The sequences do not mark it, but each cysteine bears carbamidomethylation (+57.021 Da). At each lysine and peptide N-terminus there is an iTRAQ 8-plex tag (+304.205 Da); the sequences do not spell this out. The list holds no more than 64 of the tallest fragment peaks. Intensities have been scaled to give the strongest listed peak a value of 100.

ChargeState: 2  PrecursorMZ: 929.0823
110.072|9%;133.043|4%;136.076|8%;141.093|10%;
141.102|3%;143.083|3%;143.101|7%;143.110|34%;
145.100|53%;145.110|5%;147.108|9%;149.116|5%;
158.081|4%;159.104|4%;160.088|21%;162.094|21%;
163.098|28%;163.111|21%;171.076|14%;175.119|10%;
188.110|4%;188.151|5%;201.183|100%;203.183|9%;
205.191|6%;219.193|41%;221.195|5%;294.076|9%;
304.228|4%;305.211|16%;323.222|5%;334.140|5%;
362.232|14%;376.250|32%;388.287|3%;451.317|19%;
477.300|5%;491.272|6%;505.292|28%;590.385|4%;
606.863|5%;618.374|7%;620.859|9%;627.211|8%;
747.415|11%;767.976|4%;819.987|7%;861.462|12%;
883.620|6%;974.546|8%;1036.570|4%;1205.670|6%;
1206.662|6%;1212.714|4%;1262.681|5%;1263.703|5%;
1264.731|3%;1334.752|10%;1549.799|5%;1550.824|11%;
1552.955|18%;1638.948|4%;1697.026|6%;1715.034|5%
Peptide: AEIENIKK, 0.99
Modifications: only the fixed ones
Monoisotopic mass: 1856.1499 Da
Intensity explained: 19%
Protein match: Keratin, type II cytoskeletal 4 (KRT4, P19013)
Location: 367-374
Organism: Homo sapiens
Neutral mass: 1856.150 Da
Explained peaks:
mz,ion
305.211,intact tag
376.250,b1
451.317,y1
477.300,a2
505.292,b2
590.385,a3
618.374,b3
747.415,b4
861.462,b5
883.620,y2
974.546,b6

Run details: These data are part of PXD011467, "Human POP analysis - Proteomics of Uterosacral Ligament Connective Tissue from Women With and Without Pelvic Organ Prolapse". Derived from Homo sapiens. Sample conditions: material: uterosacral ligament connective tissue. The proteins underwent trypsin digestion. The instrument in this experiment was Q Exactive.